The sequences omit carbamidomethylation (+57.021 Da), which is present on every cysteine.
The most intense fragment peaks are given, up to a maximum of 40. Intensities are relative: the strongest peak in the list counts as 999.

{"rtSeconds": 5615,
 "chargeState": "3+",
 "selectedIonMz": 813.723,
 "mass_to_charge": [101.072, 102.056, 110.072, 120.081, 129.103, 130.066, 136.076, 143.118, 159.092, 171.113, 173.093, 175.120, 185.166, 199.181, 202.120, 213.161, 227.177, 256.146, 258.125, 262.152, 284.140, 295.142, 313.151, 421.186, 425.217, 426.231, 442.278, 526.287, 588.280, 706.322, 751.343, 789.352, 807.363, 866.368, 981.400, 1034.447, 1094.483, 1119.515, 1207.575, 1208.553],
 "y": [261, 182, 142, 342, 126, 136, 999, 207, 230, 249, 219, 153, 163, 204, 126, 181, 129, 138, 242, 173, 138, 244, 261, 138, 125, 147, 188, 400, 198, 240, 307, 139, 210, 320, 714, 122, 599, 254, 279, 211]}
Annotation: 175.12 y1, 262.15 y2, 425.22 y3, 588.28 y4, 751.34 y5, 866.37 y6, 981.40 y7, 1094.48 y8, 1207.58 y9, 258.13 b2, 421.19 b3, 706.32 b6, 807.36 b7, 1119.52 b10, 789.35 b7-H2O, 199.18 internal IL-CO, 227.18 internal IL, 295.14 internal PSQ-H2O, 313.15 internal PSQ, 101.07 Imm-Q, 136.08 Imm-Y, 159.09 Imm-W
Leading candidate: WAYADVTPSQILLDDYYYSR [99%]
Elemental formula: C114H159N25O35 | Calculated monoisotopic mass: 2438.1430 Da | Bond coverage: 14 of 19 | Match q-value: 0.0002 | Residues whose order the peaks leave open: W1-A2, A4-V6, P8-Q10

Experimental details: Taxonomy: Marchantia polymorpha. enzyme=trypsin. Fragmentation by HCD; spectra measured on Q Exactive.